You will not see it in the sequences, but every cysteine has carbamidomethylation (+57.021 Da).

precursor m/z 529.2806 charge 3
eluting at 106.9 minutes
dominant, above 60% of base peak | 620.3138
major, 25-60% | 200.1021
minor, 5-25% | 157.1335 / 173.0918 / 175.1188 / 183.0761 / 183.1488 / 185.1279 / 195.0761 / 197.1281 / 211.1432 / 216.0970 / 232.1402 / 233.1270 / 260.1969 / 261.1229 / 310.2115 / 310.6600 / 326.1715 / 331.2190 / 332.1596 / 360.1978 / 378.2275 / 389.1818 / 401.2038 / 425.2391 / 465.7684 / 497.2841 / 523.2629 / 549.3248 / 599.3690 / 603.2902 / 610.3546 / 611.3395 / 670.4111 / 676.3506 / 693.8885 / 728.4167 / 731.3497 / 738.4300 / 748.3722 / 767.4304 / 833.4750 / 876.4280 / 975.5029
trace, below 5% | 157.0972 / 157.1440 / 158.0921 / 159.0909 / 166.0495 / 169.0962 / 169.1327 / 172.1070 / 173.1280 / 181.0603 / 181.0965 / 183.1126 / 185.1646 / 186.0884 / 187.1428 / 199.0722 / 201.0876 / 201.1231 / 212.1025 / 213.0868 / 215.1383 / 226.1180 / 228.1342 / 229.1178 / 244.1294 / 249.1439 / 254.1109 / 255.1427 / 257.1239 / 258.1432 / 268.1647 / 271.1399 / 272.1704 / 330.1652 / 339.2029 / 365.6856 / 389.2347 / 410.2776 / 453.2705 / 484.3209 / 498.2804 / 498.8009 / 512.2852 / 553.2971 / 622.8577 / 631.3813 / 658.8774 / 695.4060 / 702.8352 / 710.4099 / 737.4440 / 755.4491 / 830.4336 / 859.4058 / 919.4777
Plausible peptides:
* ATIDPLVGAQPYQGR (confidence 99%)
Calculated monoisotopic mass: 1584.8260 Da
Mass error: -3.8 ppm
Cleavages seen: 11 of 14
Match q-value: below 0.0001
Protein: Succinate--CoA ligase [ADP-forming] subunit beta (sucC, P53593)
Position in protein: 147-161
Neutral mass: 1584.820 Da
Stretches of unproven order: A1-T2, I3-D4, P5-L6
Annotated peaks: [(158.0921, "y1-NH3"), (173.0918, "b2"), (175.1188, "y1"), (228.1342, "internal VGA"), (232.1402, "y2"), (257.1239, "internal GAQ"), (268.1647, "b3-H2O"), (310.2115, "internal PLV"), (310.6600, "y5++"), (326.1715, "internal IDP"), (330.1652, "internal TID"), (360.1978, "y3"), (389.1818, "internal QPY"), (401.2038, "b4"), (425.2391, "internal DPLV"), (523.2629, "y4"), (603.2902, "y5-NH3"), (611.3395, "b6"), (620.3138, "y5"), (710.4099, "b7"), (731.3497, "y6-NH3"), (748.3722, "y6"), (767.4304, "b8"), (859.4058, "y8-NH3"), (876.4280, "y8"), (975.5029, "y9")]

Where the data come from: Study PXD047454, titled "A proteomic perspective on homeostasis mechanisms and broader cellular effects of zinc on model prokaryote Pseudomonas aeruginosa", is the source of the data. In terms of species, the sample is from Pseudomonas aeruginosa PAO1. Recorded for this sample: material: cells; medium: M9 minimal medium; time: 16 h (mid-log phase). Protease for the digest: trypsin. Spectra from Q Exactive.